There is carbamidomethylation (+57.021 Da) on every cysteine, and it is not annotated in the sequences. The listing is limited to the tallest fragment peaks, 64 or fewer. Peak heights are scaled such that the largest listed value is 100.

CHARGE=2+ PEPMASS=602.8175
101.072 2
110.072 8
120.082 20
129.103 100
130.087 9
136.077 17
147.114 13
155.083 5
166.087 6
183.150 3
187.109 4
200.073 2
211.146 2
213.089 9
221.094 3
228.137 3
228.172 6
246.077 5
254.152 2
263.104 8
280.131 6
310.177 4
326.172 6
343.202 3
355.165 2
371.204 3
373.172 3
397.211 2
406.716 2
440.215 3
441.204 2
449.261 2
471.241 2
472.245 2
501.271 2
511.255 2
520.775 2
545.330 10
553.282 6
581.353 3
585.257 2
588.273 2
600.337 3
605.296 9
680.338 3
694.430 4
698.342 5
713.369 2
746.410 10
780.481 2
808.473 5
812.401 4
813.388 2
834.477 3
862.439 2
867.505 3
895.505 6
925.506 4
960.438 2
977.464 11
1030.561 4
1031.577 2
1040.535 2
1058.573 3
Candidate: VKDEKPDINF
How sure: very strong
PTMs: none
Elemental formula: C54H85N13O18
Monoisotopic mass: 1203.6136 Da
Precursor error: +5.7 ppm
Backbone bonds with an ion: 8 of 9
Source protein: NADH-ubiquinone oxidoreductase 78 kDa subunit, mitochondrial (CAALFM_CR10140WA, A0A1D8PU51)
Position in protein: 711-720
Precursor neutral mass: 1203.620 Da
Order taken from the database: P6-D7
Assigned peaks:
101.072 2 <unknown>
110.072 8 <unknown>
120.082 20 <immonium F>
129.103 100 <unknown>
130.087 9 <unknown>
136.077 17 <unknown>
147.114 13 <unknown>
155.083 5 <unknown>
166.087 6 <y1>
183.150 3 <unknown>
187.109 4 <unknown>
200.073 2 <unknown>
211.146 2 <b2-NH3>
213.089 9 <unknown>
221.094 3 <unknown>
228.137 3 <unknown>
228.172 6 <b2>
246.077 5 <unknown>
254.152 2 <unknown>
263.104 8 <y2-NH3>
280.131 6 <y2>
310.177 4 <unknown>
326.172 6 <b3-NH3>
343.202 3 <b3>
355.165 2 <int. KDE-H2O>
371.204 3 <unknown>
373.172 3 <int. KDE>
397.211 2 <unknown>
406.716 2 <b7++>
440.215 3 <int. PDIN>
441.204 2 <unknown>
449.261 2 <unknown>
471.241 2 <unknown>
472.245 2 <b4>
501.271 2 <int. KDEK>
511.255 2 <unknown>
520.775 2 <unknown>
545.330 10 <unknown>
553.282 6 <y9++>
581.353 3 <unknown>
585.257 2 <unknown>
588.273 2 <y5-NH3>
600.337 3 <b5>
605.296 9 <y5>
680.338 3 <unknown>
694.430 4 <unknown>
698.342 5 <unknown>
713.369 2 <unknown>
746.410 10 <unknown>
780.481 2 <unknown>
808.473 5 <unknown>
812.401 4 <unknown>
813.388 2 <unknown>
834.477 3 <unknown>
862.439 2 <y7>
867.505 3 <unknown>
895.505 6 <unknown>
925.506 4 <b8>
960.438 2 <y8-NH3>
977.464 11 <y8>
1030.561 4 <unknown>
1031.577 2 <unknown>
1040.535 2 <unknown>
1058.573 3 <unknown>

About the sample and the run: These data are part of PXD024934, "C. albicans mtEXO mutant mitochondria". The sample is from Candida albicans. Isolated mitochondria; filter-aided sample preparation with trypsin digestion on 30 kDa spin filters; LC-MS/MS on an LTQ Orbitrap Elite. The proteins had been digested by trypsin. Note that the data were acquired on LTQ Orbitrap Elite with HCD fragmentation.